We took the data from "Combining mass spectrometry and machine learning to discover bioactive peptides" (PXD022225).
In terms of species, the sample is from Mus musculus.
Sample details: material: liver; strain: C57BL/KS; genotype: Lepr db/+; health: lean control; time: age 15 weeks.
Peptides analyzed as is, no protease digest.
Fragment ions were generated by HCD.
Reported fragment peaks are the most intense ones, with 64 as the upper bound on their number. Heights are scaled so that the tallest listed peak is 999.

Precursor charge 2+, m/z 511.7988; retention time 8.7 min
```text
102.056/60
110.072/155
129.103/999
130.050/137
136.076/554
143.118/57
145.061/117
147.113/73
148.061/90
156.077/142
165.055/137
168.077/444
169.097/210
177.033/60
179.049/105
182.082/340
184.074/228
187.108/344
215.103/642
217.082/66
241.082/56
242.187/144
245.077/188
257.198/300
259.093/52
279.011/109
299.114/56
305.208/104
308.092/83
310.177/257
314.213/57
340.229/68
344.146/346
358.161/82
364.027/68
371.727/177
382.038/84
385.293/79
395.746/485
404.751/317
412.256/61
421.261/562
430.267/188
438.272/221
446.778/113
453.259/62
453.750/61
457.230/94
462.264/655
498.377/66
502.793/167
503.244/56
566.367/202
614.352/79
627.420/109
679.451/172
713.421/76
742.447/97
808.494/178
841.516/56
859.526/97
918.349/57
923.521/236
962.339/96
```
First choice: VDELKKKY [99%]
PTMs: none | Calculated mass: 1021.5808 Da | Mass error: +2.2 ppm | Intensity explained: 60% | Backbone bonds with an ion: 7 of 7 | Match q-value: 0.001 | From protein: Acyl-CoA-binding protein (Dbi, P31786) | Residues: 78-85 | Organism: Mus musculus | Residues whose order the peaks leave open: none
Peak annotations:
y7²⁺: 462.264
b2: 215.103
b7²⁺: 421.261
imm. Y: 136.076
y6-H2O²⁺: 395.746
b3: 344.146
a2: 187.108
y1: 182.082
y6²⁺: 404.751
int. KK: 257.198
y2: 310.177
y7: 923.521
y3: 438.272
y4: 566.367
int. DE: 245.077
y6: 808.494
y5: 679.451
precursor-H2O²⁺: 502.793
int. LK: 242.187
b4: 457.230
int. DEL: 358.161
int. KKK: 385.293
b6: 713.421
y5²⁺: 340.229
int. DE-CO: 217.082
int. LKKK: 498.377
y7-H2O²⁺: 453.259
b7-H2O²⁺: 412.256
y7-NH3²⁺: 453.750
imm. E: 102.056
b7: 841.516